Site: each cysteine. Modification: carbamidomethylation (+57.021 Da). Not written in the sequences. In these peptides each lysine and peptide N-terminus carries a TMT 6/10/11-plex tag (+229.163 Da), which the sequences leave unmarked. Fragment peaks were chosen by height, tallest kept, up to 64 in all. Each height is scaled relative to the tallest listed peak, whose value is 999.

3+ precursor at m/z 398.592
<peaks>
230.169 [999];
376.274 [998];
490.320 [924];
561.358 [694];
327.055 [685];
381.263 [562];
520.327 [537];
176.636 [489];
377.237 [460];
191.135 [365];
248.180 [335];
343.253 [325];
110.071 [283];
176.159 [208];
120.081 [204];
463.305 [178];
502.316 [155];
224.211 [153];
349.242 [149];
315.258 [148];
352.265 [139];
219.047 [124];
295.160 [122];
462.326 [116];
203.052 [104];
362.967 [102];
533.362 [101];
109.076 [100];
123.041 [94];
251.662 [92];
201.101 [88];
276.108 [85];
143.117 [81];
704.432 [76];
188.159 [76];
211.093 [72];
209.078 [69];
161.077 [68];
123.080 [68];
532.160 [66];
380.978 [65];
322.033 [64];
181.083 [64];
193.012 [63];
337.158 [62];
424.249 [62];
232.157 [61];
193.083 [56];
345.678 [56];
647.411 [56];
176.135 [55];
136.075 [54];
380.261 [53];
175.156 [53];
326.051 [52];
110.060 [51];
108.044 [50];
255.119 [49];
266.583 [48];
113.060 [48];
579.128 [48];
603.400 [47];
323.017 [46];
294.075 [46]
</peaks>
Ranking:
#1 FLALGSK, probability 50%
#2 FIALGSK, probability 50%
These differ only by I and L, which have the same mass.
Neutral mass: 1192.754 Da
Fragment assignments (first sequence):
120.081 F immonium
230.169 cleaved tag
232.157 y2^2+
251.662 y3-H2O^2+
349.242 a1
376.274 y1
377.237 b1
462.326 a2
463.305 y2
490.320 b2
502.316 y3-H2O
520.327 y3
533.362 a3
561.358 b3

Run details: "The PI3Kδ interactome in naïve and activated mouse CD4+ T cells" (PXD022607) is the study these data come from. Origin (species): Mus musculus. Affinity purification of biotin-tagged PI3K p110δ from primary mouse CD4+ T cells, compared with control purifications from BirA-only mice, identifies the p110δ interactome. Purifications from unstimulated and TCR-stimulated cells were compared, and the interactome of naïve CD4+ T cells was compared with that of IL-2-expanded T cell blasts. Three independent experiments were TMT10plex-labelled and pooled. Experimental condition: material: CD4+ T cell blasts; extract: streptavidin affinity purification; mixed: p110δ-AviTag vs control pull-down, unstimulated vs TCR-stimulated. The enzyme used for digestion was trypsin. The instrument in this experiment was Q Exactive Plus; ions were fragmented by HCD.